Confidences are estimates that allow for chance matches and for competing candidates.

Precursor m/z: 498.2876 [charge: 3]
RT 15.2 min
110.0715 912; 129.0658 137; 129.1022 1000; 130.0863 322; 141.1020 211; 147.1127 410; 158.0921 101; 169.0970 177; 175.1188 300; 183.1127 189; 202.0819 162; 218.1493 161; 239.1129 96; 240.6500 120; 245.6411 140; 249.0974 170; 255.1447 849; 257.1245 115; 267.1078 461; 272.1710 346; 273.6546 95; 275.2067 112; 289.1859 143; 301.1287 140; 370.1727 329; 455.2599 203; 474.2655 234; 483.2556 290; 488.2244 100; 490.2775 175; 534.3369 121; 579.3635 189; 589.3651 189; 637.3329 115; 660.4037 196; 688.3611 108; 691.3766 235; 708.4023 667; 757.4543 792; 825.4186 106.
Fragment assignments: 129.1022 (y1-H2O); 110.0715 (Imm-H); 757.4543 (y7); 267.1078 (b2); 147.1127 (y1); 370.1727 (PASN internal); 130.0863 (y1-NH3); 483.2556 (PASNI internal); 660.4037 (y6); 589.3651 (y5); 490.2775 (b4-H2O); 249.0974 (b2-H2O); 245.6411 (b4-H2O^2); 637.3329 (b5); 275.2067 (y2); 239.1129 (a2)
Candidates:
* HEKIEVPASNIKK 0.99
Modifications: none; Molecular formula: C66H113N19O20; Intensity explained: 52%; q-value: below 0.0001; Protein match: Small ribosomal subunit protein uS8 (rpsH, A0A0B6ACC3); Protein positions: 22-34; Species: Priestia megaterium; Measured neutral mass: 1491.841 Da; Order taken from the database: H1-E2, K3-E5, S9-I11

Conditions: Sample source (organism): Priestia megaterium NBRC 15308 = ATCC 14581. Conditions of this sample: strain: NBRC 15308 (ATCC 14581). Proteolysis was carried out with trypsin. Acquisition was done on Q Exactive.